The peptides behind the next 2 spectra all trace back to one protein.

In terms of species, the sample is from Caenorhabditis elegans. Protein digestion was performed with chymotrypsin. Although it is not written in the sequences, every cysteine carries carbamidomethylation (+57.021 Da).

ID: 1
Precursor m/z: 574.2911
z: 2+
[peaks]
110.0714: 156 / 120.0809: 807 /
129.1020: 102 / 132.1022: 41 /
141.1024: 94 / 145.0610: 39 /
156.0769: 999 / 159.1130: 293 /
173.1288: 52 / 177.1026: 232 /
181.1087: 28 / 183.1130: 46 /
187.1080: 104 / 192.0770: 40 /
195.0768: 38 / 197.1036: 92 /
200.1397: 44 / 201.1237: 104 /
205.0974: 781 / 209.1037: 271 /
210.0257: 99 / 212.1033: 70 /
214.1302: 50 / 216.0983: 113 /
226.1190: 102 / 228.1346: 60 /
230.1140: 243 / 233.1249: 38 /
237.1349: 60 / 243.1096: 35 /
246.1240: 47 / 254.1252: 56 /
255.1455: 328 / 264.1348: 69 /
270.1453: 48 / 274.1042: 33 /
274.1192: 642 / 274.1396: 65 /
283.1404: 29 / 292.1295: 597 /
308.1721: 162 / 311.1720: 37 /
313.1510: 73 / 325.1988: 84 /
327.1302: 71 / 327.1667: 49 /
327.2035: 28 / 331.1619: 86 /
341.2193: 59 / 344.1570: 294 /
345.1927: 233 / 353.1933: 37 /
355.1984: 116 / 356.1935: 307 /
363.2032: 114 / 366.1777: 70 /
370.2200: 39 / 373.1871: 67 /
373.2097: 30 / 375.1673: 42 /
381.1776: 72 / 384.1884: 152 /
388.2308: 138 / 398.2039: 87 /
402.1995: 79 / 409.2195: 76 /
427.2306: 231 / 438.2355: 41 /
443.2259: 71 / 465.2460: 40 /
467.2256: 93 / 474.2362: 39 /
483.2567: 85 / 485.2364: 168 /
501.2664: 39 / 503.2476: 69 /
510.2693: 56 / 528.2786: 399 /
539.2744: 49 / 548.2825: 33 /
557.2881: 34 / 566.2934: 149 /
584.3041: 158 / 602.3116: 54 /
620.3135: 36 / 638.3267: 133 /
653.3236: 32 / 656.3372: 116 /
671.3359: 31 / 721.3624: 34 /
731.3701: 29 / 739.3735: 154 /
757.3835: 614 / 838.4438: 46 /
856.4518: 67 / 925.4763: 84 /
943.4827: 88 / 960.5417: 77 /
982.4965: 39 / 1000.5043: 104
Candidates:
  FGSVTQTATVH | 99%
Peaks accounted for:
immonium H 110.0714
immonium F 120.0809
int GS 145.0610
y1 156.0769
int SV-CO 159.1130
int VT-CO 173.1288
a2 177.1026
int VT-H2O 183.1130
int SV 187.1080
int VT 201.1237
b2 205.0974
int TQ-H2O 212.1033
int TQ 230.1140
y2-H2O 237.1349
y2 255.1455
a3 264.1348
b3-H2O 274.1192
int TAT 274.1396
b3 292.1295
int TQT-H2O 313.1510
int TQT 331.1619
y3 356.1935
b4-H2O 373.1871
int TATV 373.2097
int TQTA 402.1995
y4-H2O 409.2195
y4 427.2306
b5-H2O 474.2362
y5-H2O 510.2693
y5 528.2786
y6-H2O 638.3267
y6 656.3372
y7-H2O 739.3735
y7 757.3835
y8-H2O 838.4438
y8 856.4518
y9-H2O 925.4763
y9 943.4827
y10-H2O 982.4965
y10 1000.5043

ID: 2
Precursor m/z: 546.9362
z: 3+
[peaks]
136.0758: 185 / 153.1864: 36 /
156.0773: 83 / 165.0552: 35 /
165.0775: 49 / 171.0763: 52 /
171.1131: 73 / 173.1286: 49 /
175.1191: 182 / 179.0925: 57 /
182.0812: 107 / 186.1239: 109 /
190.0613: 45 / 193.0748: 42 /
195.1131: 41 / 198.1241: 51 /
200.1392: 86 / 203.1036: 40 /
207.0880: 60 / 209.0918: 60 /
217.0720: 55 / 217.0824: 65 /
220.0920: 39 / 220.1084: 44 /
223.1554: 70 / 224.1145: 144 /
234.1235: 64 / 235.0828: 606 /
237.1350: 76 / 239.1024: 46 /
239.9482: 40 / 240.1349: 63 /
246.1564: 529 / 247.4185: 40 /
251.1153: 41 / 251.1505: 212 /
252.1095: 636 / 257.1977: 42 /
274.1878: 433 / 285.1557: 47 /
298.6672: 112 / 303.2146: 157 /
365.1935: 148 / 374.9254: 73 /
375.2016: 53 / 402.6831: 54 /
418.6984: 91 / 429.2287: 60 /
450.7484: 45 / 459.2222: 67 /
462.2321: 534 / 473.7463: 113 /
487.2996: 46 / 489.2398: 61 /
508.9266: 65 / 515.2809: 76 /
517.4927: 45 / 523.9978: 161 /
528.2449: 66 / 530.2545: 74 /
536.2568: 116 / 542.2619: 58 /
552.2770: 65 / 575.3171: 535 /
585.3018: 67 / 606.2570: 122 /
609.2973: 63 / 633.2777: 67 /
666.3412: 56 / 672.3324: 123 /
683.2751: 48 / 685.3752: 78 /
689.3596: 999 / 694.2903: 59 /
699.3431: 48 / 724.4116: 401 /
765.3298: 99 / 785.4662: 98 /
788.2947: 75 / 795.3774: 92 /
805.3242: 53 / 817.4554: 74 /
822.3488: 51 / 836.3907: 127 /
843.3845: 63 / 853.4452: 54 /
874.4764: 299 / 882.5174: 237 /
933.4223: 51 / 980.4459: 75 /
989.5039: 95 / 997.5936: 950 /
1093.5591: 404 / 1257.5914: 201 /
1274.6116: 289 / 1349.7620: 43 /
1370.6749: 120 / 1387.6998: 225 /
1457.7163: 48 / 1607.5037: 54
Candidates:
  NHLGNNDGKNLSEAR | 99%
Peaks accounted for:
int LG 171.1131
y1 175.1191
int GK 186.1239
int SE 217.0824
int HL-CO 223.1554
a2 224.1145
b2-NH3 235.0828
y2 246.1564
int HL 251.1505
b2 252.1095
int LGN 285.1557
b3 365.1935
y3 375.2016
y8-NH3²⁺ 429.2287
y4 462.2321
y14³⁺ 508.9266
b5 536.2568
y10²⁺ 552.2770
y5 575.3171
y11²⁺ 609.2973
b6-NH3 633.2777
y6-NH3 672.3324
y6 689.3596
b7 765.3298
b8-NH3 805.3242
y7 817.4554
b8 822.3488
y8 874.4764
b9-NH3 933.4223
y9 989.5039
y12-NH3 1257.5914
y12 1274.6116
y13-NH3 1370.6749
y13 1387.6998

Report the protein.
Inositol-3-phosphate synthase (inos-1, G5ED01).

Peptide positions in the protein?
FGSVTQTATVH (105-115), NHLGNNDGKNLSEAR (342-356).

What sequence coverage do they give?
26 out of 525 residues (5%).